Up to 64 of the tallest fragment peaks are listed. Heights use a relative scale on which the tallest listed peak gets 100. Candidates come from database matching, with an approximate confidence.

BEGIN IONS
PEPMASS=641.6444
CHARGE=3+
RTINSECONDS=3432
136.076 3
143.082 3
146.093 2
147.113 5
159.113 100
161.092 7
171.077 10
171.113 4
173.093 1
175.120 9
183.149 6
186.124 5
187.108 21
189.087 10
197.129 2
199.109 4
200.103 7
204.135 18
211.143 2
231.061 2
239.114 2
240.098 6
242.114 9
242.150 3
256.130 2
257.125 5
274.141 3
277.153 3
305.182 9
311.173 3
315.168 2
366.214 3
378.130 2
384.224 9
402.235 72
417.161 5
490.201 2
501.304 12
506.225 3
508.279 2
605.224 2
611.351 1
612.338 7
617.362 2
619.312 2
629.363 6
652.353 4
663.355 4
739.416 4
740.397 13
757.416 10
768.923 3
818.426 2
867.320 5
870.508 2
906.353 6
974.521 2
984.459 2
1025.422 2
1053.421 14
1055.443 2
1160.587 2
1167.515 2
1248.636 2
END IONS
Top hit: SVDDMKDDFIQQVPTGK
Conf.: secure, 99%
Chemical formula: C82H131N21O30S
Calculated mass: 1921.9091 Da
Mass error: +1.2 ppm
Explained intensity: 74%
Backbone bonds with an ion: 11 of 16
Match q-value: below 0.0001
Precursor neutral mass: 1921.911 Da
Peak assignments:
147.113	y1
159.113	a2
171.113	internal PT-CO
186.124	y2-H2O
187.108	b2
197.129	internal VP
199.109	internal PT
204.135	y2
231.061	internal DD
242.150	y5-H2O++
256.130	internal PTG
257.125	internal QQ
274.141	a3
305.182	y3
378.130	internal DDF
384.224	y4-H2O
402.235	y4
417.161	b4
490.201	internal DDMK
501.304	y5
506.225	internal KDDF
611.351	y6-H2O
612.338	y6-NH3
629.363	y6
739.416	y7-H2O
740.397	y7-NH3
757.416	y7
870.508	y8
906.353	b8
1025.422	a9
1053.421	b9

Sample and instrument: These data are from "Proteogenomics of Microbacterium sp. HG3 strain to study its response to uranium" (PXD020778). The analysed material came from Microbacterium sp. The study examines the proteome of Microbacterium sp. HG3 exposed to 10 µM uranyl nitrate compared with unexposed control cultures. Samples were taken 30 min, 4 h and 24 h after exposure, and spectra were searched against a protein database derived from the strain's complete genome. Experimental condition: strain: HG3. Proteolysis: trypsin. Instrument: Q Exactive HF.